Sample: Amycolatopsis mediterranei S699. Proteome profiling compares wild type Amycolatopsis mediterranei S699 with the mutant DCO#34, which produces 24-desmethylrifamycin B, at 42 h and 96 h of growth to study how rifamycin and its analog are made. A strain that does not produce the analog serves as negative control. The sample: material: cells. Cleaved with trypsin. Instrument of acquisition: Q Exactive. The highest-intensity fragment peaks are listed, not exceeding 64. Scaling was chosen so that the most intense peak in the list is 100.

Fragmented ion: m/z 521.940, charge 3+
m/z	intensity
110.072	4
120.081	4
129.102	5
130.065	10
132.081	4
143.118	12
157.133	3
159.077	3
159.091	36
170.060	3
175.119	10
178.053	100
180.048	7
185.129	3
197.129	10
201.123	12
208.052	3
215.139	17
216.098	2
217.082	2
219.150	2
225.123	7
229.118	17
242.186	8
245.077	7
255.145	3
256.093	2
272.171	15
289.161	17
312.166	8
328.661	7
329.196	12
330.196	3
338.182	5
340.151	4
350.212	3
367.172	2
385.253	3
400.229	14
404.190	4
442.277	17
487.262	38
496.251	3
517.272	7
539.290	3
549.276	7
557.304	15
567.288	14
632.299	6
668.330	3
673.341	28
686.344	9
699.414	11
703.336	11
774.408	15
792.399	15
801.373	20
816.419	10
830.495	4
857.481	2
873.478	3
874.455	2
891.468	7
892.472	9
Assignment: TVHGTAPAGVWSAPGR
Confidence in the match: 98%
Mods: none
Chemical formula: C69H106N22O20
Backbone bonds with an ion: 10 of 15
Protein match: Galactokinase (RAM_12285, A0A9R0NUN5)
Location: 13-28
What each peak is: y1 at 175.119; y3 at 329.196; y4 at 400.229; y5 at 487.262; y6 at 673.341; b2 at 201.123; b3 at 338.182; b5 at 496.251; b6 at 567.288; b9 at 792.399; b10 at 891.468; y3-NH3 at 312.166; y6-NH3^2+ at 328.661; b6-H2O at 549.276; b15-H2O^2+ at 686.344; a6 at 539.290; internal-HGTA at 367.172; imm. H at 110.072; imm. W at 159.091
Likely co-fragmented peptide: VEIADIDNR, 2+, precursor 522.77. Ions: b2 at 229.118; y2 at 289.161; y3 at 404.190; y4 at 517.272; y5 at 632.299; y6 at 703.336; y7 at 816.419